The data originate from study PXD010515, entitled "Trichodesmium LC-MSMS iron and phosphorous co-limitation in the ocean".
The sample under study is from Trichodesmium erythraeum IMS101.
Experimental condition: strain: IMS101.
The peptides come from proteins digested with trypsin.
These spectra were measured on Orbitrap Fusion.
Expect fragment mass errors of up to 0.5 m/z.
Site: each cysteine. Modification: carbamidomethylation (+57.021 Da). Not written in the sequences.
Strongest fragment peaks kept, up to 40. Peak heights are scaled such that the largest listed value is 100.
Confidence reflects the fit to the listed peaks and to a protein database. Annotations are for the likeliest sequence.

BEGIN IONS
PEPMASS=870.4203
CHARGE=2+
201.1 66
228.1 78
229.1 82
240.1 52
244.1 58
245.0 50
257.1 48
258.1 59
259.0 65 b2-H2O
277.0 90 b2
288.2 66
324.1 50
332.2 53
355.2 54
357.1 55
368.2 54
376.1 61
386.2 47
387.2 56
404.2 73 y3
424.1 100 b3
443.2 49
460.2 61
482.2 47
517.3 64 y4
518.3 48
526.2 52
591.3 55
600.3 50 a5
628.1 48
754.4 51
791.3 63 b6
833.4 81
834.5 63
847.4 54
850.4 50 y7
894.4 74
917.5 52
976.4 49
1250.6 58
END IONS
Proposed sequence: M[Oxidation]EFGFYVYGLIQEK (firm, 99%)
Calculated monoisotopic mass: 1738.8276 Da
Error: -0.9 ppm
Matched intensity: 23%
Protein: Gas vesicle synthesis GvpLGvpF (Tery_2339, Q112L5)
Protein positions: 1-14
Species: Trichodesmium erythraeum
Neutral mass: 1738.826 Da
Residues whose order the peaks leave open: M1-E2, G4-Y6, Y8-L10, Q12-K14